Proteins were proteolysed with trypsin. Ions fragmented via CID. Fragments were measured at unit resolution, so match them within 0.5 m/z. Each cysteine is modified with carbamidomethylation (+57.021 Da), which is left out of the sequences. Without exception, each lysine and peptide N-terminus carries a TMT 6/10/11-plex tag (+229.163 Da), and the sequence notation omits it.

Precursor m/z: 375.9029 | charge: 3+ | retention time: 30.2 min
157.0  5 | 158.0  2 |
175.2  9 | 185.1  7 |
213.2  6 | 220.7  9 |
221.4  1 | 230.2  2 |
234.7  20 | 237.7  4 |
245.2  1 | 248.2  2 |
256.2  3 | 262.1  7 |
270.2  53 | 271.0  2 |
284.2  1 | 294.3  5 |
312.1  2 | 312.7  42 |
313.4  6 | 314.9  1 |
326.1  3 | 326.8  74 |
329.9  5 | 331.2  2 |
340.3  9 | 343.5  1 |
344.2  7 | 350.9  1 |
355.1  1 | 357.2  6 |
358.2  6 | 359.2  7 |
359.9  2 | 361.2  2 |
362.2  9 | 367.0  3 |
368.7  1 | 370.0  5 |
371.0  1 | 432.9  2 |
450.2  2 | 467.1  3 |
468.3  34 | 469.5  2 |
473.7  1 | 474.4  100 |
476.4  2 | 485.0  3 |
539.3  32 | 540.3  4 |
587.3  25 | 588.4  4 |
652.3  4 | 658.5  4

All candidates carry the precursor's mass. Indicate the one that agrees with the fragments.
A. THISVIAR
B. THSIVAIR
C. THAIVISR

Option C, THAIVISR.

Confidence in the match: very strong
Marked peaks:
  474.4 y4
  326.8 b4 2+
  270.2 b3 2+
  468.3 b2
  539.3 b3
  587.3 y5
  234.7 b2 2+
  175.2 y1
  262.1 y2
  357.2 y3-H2O
  294.3 y5 2+
  329.9 y6 2+
  652.3 b4
  658.5 y6
  540.3 b3 13C
  237.7 y4 2+
  588.4 y5 13C
  331.2 b1
  469.5 b2 13C